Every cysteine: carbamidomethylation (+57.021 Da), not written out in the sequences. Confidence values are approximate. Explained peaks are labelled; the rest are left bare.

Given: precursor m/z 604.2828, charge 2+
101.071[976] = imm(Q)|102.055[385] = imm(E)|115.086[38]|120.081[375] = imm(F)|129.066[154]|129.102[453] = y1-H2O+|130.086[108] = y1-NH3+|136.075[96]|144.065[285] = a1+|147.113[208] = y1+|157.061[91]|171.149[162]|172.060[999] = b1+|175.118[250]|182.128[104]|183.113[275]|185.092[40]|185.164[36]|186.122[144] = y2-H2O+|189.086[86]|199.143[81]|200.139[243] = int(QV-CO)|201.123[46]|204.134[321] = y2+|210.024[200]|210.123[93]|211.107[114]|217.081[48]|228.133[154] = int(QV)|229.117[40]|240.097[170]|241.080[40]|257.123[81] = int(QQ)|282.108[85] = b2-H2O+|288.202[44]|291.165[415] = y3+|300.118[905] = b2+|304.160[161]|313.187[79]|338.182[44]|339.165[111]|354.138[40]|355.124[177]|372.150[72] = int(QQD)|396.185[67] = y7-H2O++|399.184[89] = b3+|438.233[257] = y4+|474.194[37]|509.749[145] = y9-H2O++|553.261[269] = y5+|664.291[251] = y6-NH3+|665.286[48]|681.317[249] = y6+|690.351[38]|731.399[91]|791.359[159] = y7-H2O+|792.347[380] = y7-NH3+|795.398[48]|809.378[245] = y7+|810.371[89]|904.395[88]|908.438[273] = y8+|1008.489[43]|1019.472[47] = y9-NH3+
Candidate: (ac)-EQVQQDFSGK [very high]
Modifications: acetylation on the N-terminus
Calculated mass: 1206.5517 Da
Error: -0.5 ppm
Backbone bonds with an ion: 9 of 9
Taxon: Homo sapiens
Order not fixed by the main ion series: none

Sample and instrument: organism=Homo sapiens. Sample details: run type: fraction series; material: post-mortem brain tissue; clinical group: dementia; fraction: ERLIC fraction 16. The sample was digested using trypsin. The spectra were recorded with HCD fragmentation.